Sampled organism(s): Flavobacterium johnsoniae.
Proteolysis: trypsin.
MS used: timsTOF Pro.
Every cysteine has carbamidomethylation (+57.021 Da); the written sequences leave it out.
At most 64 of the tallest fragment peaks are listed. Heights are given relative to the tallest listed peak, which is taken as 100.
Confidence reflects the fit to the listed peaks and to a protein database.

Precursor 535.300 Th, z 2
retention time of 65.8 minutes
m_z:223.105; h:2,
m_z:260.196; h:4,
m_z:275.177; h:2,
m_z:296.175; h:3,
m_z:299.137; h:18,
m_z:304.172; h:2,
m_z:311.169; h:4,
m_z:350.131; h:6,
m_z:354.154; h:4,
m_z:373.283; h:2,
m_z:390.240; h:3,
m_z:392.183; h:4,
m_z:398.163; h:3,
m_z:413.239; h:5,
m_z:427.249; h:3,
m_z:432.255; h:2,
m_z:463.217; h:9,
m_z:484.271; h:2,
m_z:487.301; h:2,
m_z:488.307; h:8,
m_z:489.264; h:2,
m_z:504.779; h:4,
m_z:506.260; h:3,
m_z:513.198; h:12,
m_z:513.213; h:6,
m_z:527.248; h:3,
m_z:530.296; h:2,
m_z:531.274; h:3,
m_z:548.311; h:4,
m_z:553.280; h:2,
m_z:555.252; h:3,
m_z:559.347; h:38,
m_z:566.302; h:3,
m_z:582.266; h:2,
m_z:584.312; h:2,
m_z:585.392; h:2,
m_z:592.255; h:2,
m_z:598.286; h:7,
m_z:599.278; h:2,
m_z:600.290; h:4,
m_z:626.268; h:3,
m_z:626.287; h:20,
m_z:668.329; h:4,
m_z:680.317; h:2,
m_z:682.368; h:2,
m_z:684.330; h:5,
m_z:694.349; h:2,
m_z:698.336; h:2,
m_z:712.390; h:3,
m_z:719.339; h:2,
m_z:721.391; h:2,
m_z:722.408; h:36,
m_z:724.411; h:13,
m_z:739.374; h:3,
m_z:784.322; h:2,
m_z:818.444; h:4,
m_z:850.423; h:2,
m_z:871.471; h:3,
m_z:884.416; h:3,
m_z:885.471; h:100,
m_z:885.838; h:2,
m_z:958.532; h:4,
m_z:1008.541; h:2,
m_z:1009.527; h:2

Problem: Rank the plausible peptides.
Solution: AIYYADLLK - very high

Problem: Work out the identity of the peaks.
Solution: 885.471 y7; 559.347 y5; 722.408 y6; 513.198 int YYAD; 463.217 int YADL; 488.307 y4; 413.239 int ADLL; 260.196 y2; 373.283 y3